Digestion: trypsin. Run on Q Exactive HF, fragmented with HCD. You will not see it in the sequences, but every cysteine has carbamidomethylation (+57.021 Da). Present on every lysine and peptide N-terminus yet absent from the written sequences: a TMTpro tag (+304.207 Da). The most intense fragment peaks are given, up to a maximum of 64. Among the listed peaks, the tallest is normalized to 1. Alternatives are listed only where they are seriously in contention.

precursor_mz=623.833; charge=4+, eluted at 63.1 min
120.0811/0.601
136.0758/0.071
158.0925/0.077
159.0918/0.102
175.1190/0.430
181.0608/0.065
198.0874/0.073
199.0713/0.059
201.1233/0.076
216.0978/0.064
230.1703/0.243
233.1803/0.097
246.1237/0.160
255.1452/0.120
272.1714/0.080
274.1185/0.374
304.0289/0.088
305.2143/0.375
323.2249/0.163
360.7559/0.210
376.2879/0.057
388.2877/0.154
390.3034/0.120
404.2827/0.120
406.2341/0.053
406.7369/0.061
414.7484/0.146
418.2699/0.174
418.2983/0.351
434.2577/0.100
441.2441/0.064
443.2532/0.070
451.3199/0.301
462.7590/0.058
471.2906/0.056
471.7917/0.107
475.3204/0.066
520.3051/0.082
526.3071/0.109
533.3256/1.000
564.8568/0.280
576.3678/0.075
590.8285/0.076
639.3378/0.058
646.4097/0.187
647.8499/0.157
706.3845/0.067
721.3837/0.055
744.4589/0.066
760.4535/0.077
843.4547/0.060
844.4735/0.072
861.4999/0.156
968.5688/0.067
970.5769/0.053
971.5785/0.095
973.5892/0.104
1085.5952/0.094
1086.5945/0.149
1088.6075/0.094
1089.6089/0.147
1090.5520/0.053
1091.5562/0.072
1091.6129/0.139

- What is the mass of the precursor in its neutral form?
  The neutral mass is 2491.303 Da, from (m/z − 1.00728) × 4.

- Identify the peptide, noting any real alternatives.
  IDINM(+15.99)SGFNETDDLKR (90%)

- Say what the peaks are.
  120.0811 = imm. F, 158.0925 = y1-NH3, 175.1190 = y1, 305.2143 = whole tag, 360.7559 = y3^2+, 390.3034 = a1, 418.2699 = y4^2+, 418.2983 = b1, 526.3071 = y6^2+, 533.3256 = b2, 590.8285 = y7^2+, 639.3378 = y8-NH3^2+, 646.4097 = b3, 647.8499 = y8^2+, 721.3837 = y9^2+, 760.4535 = b4

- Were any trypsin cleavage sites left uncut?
  Number missed: 1, directly after K15.

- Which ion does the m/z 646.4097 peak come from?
  Assignment for m/z 646.4097: b3, i.e. the first 3 residues (IDI), charge 1+.